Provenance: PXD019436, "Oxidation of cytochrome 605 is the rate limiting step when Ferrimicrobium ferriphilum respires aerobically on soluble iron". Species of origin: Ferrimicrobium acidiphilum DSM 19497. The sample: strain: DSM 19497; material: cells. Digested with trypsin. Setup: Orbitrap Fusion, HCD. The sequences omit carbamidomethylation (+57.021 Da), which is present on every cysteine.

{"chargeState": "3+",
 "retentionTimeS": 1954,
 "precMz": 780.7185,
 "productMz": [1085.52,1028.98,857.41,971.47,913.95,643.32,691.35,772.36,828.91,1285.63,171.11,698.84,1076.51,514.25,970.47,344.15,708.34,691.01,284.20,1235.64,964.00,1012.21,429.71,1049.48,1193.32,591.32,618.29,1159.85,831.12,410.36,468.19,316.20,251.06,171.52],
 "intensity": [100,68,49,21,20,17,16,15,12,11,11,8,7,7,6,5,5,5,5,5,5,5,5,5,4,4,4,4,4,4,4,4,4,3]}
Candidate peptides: {"AVIDDLGLEEPSKDPTQMRPE": "very strong, 99%"}
Elemental formula: C99H162N26O37S; Error: +0.9 ppm; Share of listed intensity explained: 82%; Bonds covered: 10 of 20; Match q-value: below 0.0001; Precursor neutral mass: 2339.134 Da; Specificity: one end was not made by the enzyme; Order not shown by the fragments: A1-V2, P11-D14, P15-M18, R19-E21
Interpreted peaks:
mz,ion
171.11,b2
284.20,b3
344.15,internal-IDD
429.71,y7^2
514.25,b5
643.32,y11^2
698.84,y12-18^2
772.36,y13^2
828.91,y14^2
857.41,y15^2
913.95,y16^2
970.47,b18^2
971.47,y17^2
1028.98,y18^2
1076.51,y19-18^2
1085.52,y19^2
1285.63,y11